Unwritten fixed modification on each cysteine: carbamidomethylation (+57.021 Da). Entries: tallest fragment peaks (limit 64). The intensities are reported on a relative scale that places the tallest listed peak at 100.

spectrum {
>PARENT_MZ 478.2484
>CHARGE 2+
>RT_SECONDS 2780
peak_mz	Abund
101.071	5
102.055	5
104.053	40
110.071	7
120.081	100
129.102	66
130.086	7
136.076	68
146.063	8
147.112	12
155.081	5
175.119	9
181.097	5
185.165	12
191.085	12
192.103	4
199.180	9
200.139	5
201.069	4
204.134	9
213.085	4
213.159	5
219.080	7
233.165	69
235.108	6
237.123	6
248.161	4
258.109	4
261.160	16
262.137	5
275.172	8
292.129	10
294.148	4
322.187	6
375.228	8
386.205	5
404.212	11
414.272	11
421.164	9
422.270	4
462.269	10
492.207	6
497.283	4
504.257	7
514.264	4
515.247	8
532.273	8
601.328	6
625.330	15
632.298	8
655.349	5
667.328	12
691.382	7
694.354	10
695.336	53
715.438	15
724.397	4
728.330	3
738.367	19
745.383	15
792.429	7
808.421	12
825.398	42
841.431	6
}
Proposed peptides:
- FLYQEAKG	fairly high
PTMs: none | Chemical formula: C45H66N10O13 | Calculated mass: 954.4811 Da | Mass error: +1.2 ppm | Intensity explained: 46% | Bond coverage: 6 of 7 | Order not shown by the fragments: K7-G8
Assignments:
101.071: imm(Q)
102.055: imm(E)
120.081: imm(F)
136.076: imm(Y)
200.139: internal-AK
204.134: y2
233.165: a2
258.109: internal-QE
261.160: b2
275.172: y3
292.129: internal-YQ
386.205: y4-H2O
404.212: y4
492.207: internal-YQEA
514.264: y5-H2O
515.247: y5-NH3
532.273: y5
695.336: y6
808.421: y7

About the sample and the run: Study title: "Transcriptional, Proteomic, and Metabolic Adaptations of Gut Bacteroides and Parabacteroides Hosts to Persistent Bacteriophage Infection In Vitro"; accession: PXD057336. Peptides were produced with trypsin as the protease. Recorded with HCD fragmentation (instrument: Orbitrap Exploris 480).